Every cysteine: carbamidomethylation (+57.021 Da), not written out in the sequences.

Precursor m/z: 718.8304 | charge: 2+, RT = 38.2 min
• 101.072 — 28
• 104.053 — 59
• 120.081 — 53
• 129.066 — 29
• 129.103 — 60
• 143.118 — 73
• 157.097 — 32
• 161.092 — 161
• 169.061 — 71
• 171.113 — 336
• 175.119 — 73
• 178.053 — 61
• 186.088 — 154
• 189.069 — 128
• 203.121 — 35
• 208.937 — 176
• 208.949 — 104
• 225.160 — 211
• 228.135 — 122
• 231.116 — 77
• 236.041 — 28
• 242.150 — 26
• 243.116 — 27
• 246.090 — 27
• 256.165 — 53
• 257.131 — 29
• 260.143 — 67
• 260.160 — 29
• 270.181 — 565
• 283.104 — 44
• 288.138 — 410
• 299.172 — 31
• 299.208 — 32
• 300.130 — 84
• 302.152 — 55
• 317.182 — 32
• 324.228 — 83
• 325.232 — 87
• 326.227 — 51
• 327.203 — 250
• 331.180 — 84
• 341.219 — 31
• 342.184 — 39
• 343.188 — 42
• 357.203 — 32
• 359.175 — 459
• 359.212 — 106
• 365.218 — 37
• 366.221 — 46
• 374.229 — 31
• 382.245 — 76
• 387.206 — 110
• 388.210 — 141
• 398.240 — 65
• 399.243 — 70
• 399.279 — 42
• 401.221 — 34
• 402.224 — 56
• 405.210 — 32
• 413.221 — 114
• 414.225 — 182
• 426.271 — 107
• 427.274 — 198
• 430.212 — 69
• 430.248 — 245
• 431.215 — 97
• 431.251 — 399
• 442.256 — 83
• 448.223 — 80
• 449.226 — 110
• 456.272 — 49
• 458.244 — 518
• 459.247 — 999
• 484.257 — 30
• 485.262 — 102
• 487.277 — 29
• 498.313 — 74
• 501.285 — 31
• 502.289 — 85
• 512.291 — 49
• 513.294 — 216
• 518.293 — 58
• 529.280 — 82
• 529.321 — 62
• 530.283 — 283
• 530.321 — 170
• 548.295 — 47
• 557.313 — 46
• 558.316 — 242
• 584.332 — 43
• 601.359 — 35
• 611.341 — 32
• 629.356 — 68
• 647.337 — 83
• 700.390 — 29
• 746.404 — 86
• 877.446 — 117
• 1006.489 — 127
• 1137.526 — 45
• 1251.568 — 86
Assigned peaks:
y1 +R: 175.119
y3 +TE: 405.210
y4 +L: 518.293
y5 +E: 647.337
y6 +V: 746.404
y7 +M: 877.446
y8 +E: 1006.489
y9 +M: 1137.526
y10 +N: 1251.568
b2 +GQ: 186.088
b3 +N: 300.130
b2-NH3: 169.061
b3-NH3: 283.104
Imm-Q: 101.072
Imm-M: 104.053
Proposed peptides:
* GQNMEMVELTER [0.90]
Molecular formula: C57H97N17O22S2
Error: +1.9 ppm
Share of listed intensity explained: 10%
Backbone bonds with an ion: 9 of 11
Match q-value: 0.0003

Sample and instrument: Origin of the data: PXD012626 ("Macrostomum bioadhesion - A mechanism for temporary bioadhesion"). Derived from Macrostomum lignano. Footprint, tail tissue or PNA pull-down proteins reduced (DTT), alkylated (iodoacetamide), digested with trypsin, chymotrypsin, V8, LysC or LysN, ZipTip C18 cleanup; nano-HPLC C18 column coupled to Q Exactive. Sample details: strain: DV1; material: tail tissue; extract: deglycosylated. Digested with trypsin. Run on Q Exactive, fragmented with HCD.